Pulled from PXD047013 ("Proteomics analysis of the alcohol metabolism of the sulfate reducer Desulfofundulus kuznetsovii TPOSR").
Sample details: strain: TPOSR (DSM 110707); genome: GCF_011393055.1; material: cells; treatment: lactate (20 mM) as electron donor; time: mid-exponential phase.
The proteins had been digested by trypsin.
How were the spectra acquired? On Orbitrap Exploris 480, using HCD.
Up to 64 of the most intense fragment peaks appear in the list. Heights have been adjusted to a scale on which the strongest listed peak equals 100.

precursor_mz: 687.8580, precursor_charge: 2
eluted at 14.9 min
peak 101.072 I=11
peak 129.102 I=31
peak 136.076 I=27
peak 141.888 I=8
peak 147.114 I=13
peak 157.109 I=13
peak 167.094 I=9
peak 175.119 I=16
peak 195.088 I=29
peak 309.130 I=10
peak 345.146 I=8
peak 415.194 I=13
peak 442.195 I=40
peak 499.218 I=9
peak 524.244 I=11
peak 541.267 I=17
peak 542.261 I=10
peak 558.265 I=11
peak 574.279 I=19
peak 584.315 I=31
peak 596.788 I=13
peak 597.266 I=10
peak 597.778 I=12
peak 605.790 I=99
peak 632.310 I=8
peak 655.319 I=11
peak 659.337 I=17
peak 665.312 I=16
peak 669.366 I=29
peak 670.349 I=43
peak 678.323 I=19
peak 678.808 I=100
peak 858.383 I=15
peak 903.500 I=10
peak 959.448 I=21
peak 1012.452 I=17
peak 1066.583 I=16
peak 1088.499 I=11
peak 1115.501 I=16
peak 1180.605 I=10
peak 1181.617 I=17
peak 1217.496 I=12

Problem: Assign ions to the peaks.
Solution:
y1	147.11
y8	903.50
y9	1066.58
y10	1180.61
y11(2+)	659.34
b2	195.09
b3	309.13
b10	1115.50
b10(2+)	558.27
y1-H2O	129.10
b11-H2O(2+)	605.79
a2	167.09
imm(Y)	136.08

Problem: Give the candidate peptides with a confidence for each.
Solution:
#1 GHNYKEDLSAIK, probability 99%